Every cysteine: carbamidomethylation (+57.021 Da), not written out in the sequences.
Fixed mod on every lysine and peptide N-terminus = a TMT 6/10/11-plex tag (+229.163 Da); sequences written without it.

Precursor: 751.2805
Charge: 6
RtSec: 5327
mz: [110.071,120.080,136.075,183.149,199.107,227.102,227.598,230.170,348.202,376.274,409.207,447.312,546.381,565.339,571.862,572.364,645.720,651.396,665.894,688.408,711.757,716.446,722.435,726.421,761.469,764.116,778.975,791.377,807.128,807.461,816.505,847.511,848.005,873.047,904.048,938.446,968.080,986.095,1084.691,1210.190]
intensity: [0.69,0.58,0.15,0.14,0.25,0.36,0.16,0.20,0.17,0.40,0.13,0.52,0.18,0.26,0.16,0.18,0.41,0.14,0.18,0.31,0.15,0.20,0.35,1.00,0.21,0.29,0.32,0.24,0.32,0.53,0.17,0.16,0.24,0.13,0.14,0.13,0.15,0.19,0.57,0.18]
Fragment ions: y1 (376.274); y2 (447.312); y3 (546.381); y5 (761.469); y8 (1084.691); y11²⁺ (716.446); y13²⁺ (816.505); y14²⁺ (873.047); y16²⁺ (986.095); b6²⁺ (571.862); b8²⁺ (665.894); b9²⁺ (722.435); b10²⁺ (778.975); b11²⁺ (847.511); b11³⁺ (565.339); b12²⁺ (904.048); b13²⁺ (968.080); b13³⁺ (645.720); b14³⁺ (688.408); b15³⁺ (726.421); b16³⁺ (764.116); b17²⁺ (1210.190); b17³⁺ (807.128); PE-CO internal (199.107); PE internal (227.102); PIH internal (348.202); immonium H (110.071); whole tag (230.170); b6²⁺ M+1 (572.364); b17³⁺ M+1 (807.461)
Peptide: KIAELEMGLLHLQQNIEIPEISLPIHPIITNVAK
ID confidence: 0.99
PTMs: only the fixed ones
Intensity explained: 82%
Bonds covered: 20 of 33
From protein: Cytoplasmic dynein 1 heavy chain 1 (Dync1h1, Q9JHU4)
Location: 183-216
Organism: Mus musculus

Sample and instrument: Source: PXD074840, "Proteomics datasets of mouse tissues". The sample material stems from Mus musculus. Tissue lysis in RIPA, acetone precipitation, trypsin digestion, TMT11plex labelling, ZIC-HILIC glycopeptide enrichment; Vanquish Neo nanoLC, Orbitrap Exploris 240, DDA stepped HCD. Experimental condition: strain: C57BL/6N; sex: male and female mixed in TMT set. The protease used was trypsin. Instrument = Orbitrap Exploris 240; fragmentation = HCD.